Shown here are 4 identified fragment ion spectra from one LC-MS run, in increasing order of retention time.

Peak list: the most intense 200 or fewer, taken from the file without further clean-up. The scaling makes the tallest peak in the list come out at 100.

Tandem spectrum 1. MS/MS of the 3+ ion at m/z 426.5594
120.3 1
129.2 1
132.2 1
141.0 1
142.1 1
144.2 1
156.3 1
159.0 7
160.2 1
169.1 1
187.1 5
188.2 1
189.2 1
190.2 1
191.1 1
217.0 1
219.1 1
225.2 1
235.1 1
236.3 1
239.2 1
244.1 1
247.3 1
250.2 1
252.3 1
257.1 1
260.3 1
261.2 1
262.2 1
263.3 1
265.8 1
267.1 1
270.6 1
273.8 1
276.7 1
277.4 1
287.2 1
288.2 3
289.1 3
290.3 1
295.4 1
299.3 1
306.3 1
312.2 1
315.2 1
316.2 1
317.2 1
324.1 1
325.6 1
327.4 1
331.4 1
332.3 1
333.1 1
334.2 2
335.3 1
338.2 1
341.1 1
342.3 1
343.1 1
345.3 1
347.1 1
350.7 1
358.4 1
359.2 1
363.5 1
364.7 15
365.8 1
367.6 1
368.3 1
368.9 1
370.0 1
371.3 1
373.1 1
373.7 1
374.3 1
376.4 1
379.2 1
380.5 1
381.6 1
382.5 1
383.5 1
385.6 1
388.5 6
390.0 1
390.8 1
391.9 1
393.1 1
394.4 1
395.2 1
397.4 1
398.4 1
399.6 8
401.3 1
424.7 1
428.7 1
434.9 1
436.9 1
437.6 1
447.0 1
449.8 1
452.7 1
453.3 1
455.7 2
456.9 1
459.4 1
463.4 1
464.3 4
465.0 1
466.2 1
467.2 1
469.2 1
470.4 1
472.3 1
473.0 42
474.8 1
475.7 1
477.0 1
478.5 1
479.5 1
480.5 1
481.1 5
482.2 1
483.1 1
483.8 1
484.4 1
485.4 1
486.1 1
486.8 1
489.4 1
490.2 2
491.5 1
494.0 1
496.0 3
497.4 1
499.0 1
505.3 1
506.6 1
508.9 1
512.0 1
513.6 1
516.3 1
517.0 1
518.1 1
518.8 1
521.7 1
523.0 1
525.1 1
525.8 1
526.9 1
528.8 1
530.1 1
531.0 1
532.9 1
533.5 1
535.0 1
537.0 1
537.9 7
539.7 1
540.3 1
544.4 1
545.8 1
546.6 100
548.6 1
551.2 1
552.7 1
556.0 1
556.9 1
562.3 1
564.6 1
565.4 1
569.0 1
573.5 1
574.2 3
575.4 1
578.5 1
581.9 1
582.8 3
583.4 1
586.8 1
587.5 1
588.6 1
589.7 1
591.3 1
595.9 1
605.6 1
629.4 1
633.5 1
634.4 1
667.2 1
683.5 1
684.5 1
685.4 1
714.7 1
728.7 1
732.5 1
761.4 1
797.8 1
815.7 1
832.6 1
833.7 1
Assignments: a(2) (159.0), b(2) (187.1), b(3) (334.2), y(9)+++ (364.7), y(10)+++ (388.5), y(7)++ (399.6), y(8)++ (473.0), b(4) (481.1), b(4) isotope (482.2), y(9)++ (546.6), b(10)++ (574.2)
Possible sequences:
* DAFFNHSKAKL | 99%
Calculated monoisotopic mass: 1276.6564 Da
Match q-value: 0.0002

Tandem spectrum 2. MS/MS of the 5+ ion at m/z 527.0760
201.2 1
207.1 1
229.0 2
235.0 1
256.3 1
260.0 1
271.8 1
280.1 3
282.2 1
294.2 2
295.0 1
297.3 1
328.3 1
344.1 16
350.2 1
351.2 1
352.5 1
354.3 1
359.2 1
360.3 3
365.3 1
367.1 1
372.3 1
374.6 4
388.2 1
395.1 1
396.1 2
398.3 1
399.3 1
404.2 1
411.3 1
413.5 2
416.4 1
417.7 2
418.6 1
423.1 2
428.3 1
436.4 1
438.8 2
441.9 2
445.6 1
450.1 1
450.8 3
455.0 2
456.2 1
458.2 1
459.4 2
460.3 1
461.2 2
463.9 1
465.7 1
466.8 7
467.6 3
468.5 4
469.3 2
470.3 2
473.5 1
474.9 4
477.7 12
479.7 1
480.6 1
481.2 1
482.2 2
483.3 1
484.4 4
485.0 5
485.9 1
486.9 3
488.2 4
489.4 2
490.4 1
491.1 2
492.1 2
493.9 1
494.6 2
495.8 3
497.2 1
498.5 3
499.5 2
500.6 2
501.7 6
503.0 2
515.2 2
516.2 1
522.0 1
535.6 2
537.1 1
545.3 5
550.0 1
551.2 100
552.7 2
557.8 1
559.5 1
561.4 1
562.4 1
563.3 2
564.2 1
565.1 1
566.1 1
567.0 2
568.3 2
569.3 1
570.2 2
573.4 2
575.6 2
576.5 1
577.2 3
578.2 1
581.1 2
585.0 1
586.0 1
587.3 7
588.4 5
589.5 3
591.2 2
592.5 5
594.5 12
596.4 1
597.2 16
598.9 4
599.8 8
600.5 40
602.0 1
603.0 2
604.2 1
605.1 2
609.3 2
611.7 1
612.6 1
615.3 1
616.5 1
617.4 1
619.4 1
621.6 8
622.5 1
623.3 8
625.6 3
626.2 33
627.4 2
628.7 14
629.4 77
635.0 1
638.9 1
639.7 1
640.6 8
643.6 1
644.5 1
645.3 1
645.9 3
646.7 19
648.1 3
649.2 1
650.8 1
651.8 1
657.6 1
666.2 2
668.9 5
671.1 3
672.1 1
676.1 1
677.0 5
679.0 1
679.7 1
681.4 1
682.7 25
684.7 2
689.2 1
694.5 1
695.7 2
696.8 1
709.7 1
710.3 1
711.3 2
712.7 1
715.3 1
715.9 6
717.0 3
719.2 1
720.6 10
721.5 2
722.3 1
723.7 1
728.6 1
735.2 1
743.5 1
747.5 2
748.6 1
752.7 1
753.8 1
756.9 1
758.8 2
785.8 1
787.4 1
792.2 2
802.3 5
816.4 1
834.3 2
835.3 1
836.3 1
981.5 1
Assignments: b(4) (488.2), y(16)+++ (551.2), b(5) (587.3), y(11)++ (597.2), y(17)+++ (600.5), y(18)+++ or b(18)+++ (629.4), y(12)++ (646.7), y(19)+++ (682.7), b(13)++ (720.6)
Possible sequences:
* MKVEVC[Carbamidomethyl]SFSGSKVYPGAGRLFVRG | 99%
Calculated monoisotopic mass: 2630.3461 Da
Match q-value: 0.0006

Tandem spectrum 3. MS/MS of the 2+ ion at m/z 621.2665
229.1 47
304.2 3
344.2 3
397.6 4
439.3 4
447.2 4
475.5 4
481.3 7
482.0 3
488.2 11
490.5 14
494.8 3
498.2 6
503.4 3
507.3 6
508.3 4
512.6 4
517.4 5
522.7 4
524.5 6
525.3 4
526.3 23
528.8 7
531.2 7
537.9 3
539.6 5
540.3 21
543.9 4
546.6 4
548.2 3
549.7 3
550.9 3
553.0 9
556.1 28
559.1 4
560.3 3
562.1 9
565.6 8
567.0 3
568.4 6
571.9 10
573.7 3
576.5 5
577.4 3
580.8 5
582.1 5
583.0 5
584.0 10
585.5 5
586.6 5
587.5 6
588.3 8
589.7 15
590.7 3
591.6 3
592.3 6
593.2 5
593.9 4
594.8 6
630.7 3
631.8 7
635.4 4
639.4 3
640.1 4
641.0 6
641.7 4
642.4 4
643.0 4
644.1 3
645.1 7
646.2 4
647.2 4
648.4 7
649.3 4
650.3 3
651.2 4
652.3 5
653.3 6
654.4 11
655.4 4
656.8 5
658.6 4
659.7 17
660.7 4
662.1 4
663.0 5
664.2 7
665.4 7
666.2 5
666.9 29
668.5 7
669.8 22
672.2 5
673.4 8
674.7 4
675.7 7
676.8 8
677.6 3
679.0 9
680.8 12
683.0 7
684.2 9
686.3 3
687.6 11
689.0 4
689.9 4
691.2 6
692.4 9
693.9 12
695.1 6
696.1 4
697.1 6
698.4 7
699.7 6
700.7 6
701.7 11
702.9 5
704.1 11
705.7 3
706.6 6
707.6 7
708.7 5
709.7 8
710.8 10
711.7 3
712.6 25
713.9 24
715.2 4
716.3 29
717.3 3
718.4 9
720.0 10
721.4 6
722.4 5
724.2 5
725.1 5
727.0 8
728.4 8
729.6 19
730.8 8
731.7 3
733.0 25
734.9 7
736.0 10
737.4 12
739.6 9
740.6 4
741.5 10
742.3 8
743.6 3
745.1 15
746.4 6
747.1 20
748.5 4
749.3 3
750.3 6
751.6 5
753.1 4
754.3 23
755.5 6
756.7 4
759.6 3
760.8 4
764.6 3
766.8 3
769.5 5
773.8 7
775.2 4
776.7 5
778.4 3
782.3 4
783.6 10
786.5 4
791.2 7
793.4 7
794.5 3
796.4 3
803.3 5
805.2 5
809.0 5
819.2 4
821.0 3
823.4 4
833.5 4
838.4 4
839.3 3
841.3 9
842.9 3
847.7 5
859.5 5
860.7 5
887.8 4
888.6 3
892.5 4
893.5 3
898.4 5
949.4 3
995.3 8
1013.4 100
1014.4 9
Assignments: y(2) (229.1), y(3) (344.2), y(5) (488.2), b(4) (526.3), y(7) (716.3), y(7) isotope (717.3), b(6) (754.3), b(7) (841.3), b(8) (898.4), b(9) (1013.4), b(9) isotope (1014.4)
Possible sequences:
* DHWSPMSGDPL | 99%
Calculated monoisotopic mass: 1240.5183 Da
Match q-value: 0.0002

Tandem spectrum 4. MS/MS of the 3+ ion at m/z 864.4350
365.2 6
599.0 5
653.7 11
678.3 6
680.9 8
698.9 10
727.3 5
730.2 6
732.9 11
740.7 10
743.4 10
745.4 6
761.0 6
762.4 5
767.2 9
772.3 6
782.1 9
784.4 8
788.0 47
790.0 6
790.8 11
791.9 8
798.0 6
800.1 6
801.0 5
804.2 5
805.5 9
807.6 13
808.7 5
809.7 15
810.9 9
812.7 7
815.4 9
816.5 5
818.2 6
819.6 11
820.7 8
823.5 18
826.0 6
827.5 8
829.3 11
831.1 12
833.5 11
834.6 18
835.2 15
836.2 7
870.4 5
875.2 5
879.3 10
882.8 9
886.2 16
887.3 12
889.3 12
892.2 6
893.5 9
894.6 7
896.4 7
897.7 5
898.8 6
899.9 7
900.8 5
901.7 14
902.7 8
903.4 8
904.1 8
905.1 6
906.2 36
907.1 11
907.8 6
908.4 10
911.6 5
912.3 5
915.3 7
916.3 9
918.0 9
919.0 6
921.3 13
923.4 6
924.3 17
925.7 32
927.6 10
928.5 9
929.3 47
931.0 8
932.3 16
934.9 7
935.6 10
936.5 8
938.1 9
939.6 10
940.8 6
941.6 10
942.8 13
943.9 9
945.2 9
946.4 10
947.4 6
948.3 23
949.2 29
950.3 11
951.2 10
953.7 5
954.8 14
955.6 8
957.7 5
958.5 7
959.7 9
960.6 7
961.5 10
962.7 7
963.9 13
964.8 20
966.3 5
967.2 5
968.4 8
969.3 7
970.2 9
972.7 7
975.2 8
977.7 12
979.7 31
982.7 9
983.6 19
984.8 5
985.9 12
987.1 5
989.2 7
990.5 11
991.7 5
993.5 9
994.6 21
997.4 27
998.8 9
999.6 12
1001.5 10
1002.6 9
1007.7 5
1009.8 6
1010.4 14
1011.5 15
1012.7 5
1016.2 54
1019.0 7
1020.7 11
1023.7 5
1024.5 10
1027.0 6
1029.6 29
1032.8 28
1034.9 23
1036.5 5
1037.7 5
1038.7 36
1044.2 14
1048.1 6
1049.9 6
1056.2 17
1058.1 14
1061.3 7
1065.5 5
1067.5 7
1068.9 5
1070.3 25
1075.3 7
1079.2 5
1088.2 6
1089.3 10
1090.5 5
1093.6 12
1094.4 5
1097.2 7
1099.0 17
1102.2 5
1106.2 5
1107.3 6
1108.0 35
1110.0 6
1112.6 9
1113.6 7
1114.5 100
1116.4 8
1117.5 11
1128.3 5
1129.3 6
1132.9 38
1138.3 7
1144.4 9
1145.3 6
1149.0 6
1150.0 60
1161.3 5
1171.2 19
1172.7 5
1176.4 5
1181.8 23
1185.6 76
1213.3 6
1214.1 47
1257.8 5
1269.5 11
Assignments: y(4) (365.2), y(14)++ (740.7), y(8) (745.4), y(22)+++ (788.0), b(8) (827.5), y(15)++ (833.5), b(9)-H2O (908.4), y(18)++ (997.4), y(19)++ (1032.8), y(20)++ (1089.3), b(10) (1112.6), b(10) isotope (1113.6), b(20)++ (1114.5), y(21)++ (1132.9), b(21)++ (1150.0), b(22)++ (1185.6), b(23)++ (1214.1)
Possible sequences:
* DDPSLAVEVWGKKFC[Carbamidomethyl]NPIGLAAGF | 95%
Calculated monoisotopic mass: 2590.2890 Da
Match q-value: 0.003

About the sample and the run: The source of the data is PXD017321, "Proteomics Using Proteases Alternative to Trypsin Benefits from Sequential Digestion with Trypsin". The biological material was derived from Schizosaccharomyces pombe OY26. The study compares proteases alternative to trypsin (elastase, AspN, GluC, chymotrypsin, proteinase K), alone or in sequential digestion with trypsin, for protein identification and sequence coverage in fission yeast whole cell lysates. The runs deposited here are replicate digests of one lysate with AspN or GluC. Proteins were proteolysed with Asp-N. The mass spectrometer used was LTQ Orbitrap Elite, with CID as the fragmentation method. The fragment scans are low resolution (about ±0.5 m/z).